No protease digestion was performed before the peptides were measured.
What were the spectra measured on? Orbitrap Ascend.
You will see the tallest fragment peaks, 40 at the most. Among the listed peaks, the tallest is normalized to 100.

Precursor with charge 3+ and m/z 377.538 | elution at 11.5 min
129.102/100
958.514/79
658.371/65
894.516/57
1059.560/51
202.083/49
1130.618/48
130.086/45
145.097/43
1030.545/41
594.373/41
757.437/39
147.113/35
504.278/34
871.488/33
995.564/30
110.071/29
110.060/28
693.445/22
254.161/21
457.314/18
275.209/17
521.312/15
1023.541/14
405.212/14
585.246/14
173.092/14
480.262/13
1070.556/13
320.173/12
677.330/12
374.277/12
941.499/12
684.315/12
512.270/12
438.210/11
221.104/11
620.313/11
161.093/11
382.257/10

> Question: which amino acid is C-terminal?
K, lysine.

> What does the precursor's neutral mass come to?
By the relation M = (m/z − 1.00728) × 3, M is 1129.592 Da.

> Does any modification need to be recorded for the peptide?
Yes: oxidation on M7.

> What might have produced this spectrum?
ATSNVHM(ox)VKK
Confidence in the match: firm

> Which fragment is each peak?
110.071	Imm-H
129.102	y1-H2O
130.086	y1-NH3
145.097	a2
147.113	y1
173.092	b2
202.083	SN internal
275.209	y2
374.277	y3
438.210	SNVH internal
457.314	y4-CH4SO
521.312	y4
594.373	y5-CH4SO
658.371	y5
693.445	y6-CH4SO
757.437	y6
871.488	y7
894.516	y8-CH4SO
958.514	y8
995.564	y9-CH4SO
1059.560	y9

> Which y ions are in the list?
y1, y2, y3, y4, y5, y6, y7, y8 and y9.

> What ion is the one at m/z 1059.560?
The peak at m/z 1059.560 is assigned to y9, which represents the last 9 residues (TSNVHMVKK), charge 1+.

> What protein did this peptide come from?
KN motif and ankyrin repeat domain-containing protein 2 (KANK2, Q63ZY3), residues 395 to 404.

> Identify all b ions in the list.
b2.